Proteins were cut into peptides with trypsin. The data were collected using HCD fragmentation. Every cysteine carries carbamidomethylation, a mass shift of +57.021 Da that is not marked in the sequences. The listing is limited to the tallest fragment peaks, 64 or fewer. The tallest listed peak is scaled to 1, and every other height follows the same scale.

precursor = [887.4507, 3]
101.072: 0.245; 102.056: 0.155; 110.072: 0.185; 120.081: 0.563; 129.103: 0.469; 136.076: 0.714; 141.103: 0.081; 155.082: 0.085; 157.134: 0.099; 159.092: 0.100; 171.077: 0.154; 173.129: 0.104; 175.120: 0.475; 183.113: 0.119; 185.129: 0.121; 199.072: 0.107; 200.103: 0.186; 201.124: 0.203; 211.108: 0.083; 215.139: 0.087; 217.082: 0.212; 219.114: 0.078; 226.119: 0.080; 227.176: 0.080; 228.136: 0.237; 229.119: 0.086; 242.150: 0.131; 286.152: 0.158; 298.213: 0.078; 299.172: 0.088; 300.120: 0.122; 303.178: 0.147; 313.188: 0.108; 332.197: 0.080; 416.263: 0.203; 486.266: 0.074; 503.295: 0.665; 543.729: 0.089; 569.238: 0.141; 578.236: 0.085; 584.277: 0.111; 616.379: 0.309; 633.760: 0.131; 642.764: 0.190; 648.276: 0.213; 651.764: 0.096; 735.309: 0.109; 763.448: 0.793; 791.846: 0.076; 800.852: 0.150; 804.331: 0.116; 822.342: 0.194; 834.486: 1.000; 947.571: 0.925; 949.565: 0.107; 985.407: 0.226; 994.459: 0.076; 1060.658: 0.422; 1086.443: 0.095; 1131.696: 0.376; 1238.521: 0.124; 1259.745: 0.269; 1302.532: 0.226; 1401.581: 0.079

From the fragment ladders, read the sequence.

A precursor at m/z 887.4507 with charge 3+ means a neutral mass of 2659.330 Da.

The y series is read from the C-terminus and starts from water plus a proton (19.018):
y1 175.120: +156.102 = R
y2 303.178: +128.058 = Q
y3 416.263: +113.085 = L/I
y4 503.295: +87.032 = S
y5 616.379: +113.084 = L/I
y6 763.448: +147.069 = F
y7 834.486: +71.038 = A
y8 947.571: +113.085 = L/I
y9 1060.658: +113.087 = L/I
y10 1131.696: +71.038 = A
y11 1259.745: +128.049 = Q
Going from the last y ion to the whole peptide (MH+): 1400.59 = a stretch that the mass alone does not identify

b ladder from the N-terminus, baseline proton = 1.007:
b(n) 648.276: +647.269 = a stretch that the mass alone does not identify
b(n) 735.309: +87.033 = S
b(n) 822.342: +87.033 = S
b(n) 985.407: +163.065 = Y
b(n) 1086.443: +101.036 = T
b(n) 1302.532: +216.089 = a gap consistent with D + T, or E + S
b(n) 1401.581: +99.049 = V

Partial sequence: <gap 647.269>SSYT<gap 216.089>VQALLAFLSLQR. Read L as L or I.

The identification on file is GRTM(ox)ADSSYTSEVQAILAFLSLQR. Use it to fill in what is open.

- GRTM(ox)AD: calculated 647.270, observed 647.269
- SE: calculated 216.075, observed 216.089
The peptide's calculated mass is 2659.328 Da.

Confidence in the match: 99%
What each peak is: 175.120 y1, 303.178 y2, 416.263 y3, 503.295 y4, 616.379 y5, 763.448 y6, 834.486 y7, 947.571 y8, 1060.658 y9, 1131.696 y10, 1259.745 y11, 648.276 b6, 735.309 b7, 822.342 b8, 985.407 b9, 1086.443 b10, 543.729 b10++, 1302.532 b12, 651.764 b12++, 1401.581 b13, 800.852 b15++, 286.152 y2-NH3, 486.266 y4-NH3, 584.277 b6-CH4SO, 804.331 b8-H2O, 578.236 b11-H2O++, 642.764 b12-H2O++, 791.846 b15-H2O++, 157.134 AI-CO internal, 173.129 LS-CO internal, 183.113 LS-H2O internal, 185.129 AI internal, 199.072 SE-H2O internal, 200.103 QA internal, 201.124 LS internal, 211.108 EV-H2O internal, 217.082 SE internal, 219.114 AF internal, 227.176 IL internal, 228.136 VQ internal, 229.119 EV internal, 242.150 LQ internal, 298.213 AIL internal, 299.172 VQA internal, 313.188 QAI internal, 332.197 LAF internal, 101.072 Imm-Q, 102.056 Imm-E, 120.081 Imm-F, 136.076 Imm-Y